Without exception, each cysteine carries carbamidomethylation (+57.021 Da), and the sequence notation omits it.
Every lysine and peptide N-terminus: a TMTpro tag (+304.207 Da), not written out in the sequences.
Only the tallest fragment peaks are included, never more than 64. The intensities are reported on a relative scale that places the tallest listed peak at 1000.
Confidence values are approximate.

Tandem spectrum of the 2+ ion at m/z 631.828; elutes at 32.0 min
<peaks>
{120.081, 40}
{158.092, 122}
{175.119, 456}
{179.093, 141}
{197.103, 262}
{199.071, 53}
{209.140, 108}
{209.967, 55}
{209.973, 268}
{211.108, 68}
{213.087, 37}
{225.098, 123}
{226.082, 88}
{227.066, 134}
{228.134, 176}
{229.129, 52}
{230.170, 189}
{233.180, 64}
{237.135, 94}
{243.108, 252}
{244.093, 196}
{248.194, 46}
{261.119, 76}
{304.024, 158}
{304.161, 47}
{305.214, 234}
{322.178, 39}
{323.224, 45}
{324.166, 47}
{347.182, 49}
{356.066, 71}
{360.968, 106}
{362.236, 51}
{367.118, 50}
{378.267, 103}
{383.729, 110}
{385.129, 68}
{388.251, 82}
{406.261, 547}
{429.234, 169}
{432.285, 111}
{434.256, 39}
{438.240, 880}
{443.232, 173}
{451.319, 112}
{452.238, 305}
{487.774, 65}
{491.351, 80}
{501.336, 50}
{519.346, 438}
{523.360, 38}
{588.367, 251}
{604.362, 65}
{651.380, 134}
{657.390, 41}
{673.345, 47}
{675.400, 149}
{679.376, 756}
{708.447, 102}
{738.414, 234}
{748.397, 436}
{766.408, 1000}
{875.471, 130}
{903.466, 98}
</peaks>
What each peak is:
766.408 b4
679.376 b3
406.261 b1
519.346 b2
748.397 b4-H2O
452.238 b5^2+
197.103 internal SH-CO
243.108 y2-H2O
305.214 whole tag
738.414 a4
244.093 y2-NH3
228.134 internal VQ
443.232 b5-H2O^2+
651.380 a3
875.471 a5
225.098 internal SH
209.140 internal HV-CO
378.267 a1
903.466 b5
237.135 internal HV
491.351 a2
261.119 y2
385.129 internal CSH
367.118 internal CSH-H2O
501.336 b2-H2O
324.166 internal SHV
Plausible peptides:
  TICSHVQN (prob. 98%)
Chemical formula: C46[13C]7H88N14[15N]2O17S
Cleavages seen: 6 of 7
Observed mass: 1261.641 Da
Termini: one end was not made by the enzyme

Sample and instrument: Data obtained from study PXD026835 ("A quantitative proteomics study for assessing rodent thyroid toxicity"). The sample was obtained from Rattus norvegicus. Sample details: strain: Wistar (RjHan:WI), male; material: liver; fraction: 2. Protein cleavage by trypsin. The instrument was Q Exactive HF, and the fragmentation method was HCD.